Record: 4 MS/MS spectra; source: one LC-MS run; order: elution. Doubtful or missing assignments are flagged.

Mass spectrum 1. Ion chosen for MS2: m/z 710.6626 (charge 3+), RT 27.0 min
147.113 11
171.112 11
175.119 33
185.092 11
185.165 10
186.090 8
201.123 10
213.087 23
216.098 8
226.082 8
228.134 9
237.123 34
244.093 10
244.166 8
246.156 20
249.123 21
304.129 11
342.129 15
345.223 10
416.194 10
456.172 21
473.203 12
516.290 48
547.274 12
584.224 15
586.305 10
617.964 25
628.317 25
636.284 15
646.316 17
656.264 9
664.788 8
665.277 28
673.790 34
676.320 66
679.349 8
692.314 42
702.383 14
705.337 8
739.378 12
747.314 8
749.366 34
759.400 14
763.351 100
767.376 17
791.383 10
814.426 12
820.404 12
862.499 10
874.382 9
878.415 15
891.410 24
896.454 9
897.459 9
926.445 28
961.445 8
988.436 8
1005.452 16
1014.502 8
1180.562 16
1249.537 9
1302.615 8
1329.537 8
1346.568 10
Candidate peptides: no peptide assigned

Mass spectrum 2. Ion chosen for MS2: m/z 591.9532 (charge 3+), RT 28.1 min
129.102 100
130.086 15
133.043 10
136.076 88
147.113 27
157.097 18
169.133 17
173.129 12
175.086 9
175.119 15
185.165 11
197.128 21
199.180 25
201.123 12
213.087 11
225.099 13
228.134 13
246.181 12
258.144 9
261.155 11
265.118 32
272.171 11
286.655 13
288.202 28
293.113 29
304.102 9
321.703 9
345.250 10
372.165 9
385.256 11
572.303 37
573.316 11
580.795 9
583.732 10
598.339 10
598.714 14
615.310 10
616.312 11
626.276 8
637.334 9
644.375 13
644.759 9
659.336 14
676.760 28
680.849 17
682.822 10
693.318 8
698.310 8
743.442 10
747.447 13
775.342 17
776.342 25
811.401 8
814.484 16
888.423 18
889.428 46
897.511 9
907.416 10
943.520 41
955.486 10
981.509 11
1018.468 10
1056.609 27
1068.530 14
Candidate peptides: not identified

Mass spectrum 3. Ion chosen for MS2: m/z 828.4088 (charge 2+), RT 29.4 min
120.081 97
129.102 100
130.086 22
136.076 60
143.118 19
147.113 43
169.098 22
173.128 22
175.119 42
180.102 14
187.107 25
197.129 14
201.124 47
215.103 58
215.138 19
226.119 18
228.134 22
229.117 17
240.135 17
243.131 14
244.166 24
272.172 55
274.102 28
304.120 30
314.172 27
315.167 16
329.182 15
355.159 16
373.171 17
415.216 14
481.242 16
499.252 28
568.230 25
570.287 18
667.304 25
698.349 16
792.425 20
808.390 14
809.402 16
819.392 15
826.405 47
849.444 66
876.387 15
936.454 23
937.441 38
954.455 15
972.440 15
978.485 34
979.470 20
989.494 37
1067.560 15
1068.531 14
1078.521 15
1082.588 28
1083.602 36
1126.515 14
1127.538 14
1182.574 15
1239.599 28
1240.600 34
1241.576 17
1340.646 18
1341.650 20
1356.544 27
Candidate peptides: no reliable match

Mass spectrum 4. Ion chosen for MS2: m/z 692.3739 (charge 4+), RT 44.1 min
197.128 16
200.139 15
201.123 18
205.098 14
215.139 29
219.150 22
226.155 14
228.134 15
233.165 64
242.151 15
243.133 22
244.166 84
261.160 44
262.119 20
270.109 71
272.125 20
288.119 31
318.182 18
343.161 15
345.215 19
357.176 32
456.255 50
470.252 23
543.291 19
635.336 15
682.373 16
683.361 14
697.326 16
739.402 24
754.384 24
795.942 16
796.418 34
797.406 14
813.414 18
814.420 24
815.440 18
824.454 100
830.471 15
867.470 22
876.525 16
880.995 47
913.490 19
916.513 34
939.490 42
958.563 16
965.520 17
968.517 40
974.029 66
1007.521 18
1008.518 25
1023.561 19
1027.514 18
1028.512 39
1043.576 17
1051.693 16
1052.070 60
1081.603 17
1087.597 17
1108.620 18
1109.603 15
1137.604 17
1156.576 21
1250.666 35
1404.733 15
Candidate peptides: unidentified

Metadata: Origin (species): Pocillopora acuta. Recorded for this sample: material: whole larvae (pool of 10); time: stage 4 settler. Cleaved with trypsin. Tandem mass spectra were obtained on Q Exactive HF by means of HCD fragmentation.